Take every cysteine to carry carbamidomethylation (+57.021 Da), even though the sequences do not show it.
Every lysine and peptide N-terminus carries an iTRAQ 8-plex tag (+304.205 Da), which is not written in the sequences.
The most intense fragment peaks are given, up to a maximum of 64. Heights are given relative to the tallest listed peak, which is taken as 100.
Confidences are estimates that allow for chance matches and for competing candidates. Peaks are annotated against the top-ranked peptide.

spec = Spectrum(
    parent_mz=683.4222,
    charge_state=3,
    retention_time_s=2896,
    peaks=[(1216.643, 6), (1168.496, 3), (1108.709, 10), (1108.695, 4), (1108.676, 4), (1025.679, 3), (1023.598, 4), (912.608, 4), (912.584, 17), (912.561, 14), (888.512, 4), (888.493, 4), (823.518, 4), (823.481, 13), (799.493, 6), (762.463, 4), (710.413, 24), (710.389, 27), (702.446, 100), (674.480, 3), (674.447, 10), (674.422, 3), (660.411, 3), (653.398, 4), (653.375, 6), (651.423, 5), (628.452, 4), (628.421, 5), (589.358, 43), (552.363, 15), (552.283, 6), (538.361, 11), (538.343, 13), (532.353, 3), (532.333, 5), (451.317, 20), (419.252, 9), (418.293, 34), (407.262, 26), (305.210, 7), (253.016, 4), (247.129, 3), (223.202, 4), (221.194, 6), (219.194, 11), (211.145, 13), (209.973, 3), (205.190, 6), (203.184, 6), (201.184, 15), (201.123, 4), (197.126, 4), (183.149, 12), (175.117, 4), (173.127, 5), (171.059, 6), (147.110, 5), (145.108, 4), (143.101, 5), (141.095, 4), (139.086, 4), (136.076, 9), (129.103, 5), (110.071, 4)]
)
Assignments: y1 at 451.317, y2 at 538.343, y3 at 653.375, y4 at 710.389, y5 at 823.481, y7 at 1023.598, b1 at 419.252, b2 at 532.333, b3 at 589.358, b4 at 702.446, b5 at 799.493, b6 at 912.584, b7 at 1025.679, b8-H2O at 1108.709, a4 at 674.447, internal TV-CO at 173.127, internal IP-CO at 183.149, internal TV at 201.123, internal IP at 211.145, tag ion at 305.210
Peptide: NLGIPIITVLGDSK
Match confidence: near certain, 99%
PTMs: only the fixed ones; Molecular formula: C79[13C]14H162N22[15N]2O26; Theoretical neutral mass: 2047.2503 Da; Error: -2.7 ppm; Matched intensity: 51%; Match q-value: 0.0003; Protein match: TOG domain-containing protein (CKAP5, A0ABI7XVF3); Position in protein: 941-954; Measured neutral mass: 2047.245 Da; Order taken from the database: T8-V9

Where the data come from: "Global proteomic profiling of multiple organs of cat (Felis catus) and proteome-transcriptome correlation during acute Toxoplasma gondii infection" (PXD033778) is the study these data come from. The specimen is from Felis catus. Conditions of this sample: time: 7 days post-infection. Digestion: trypsin. Spectrometer: TripleTOF 5600.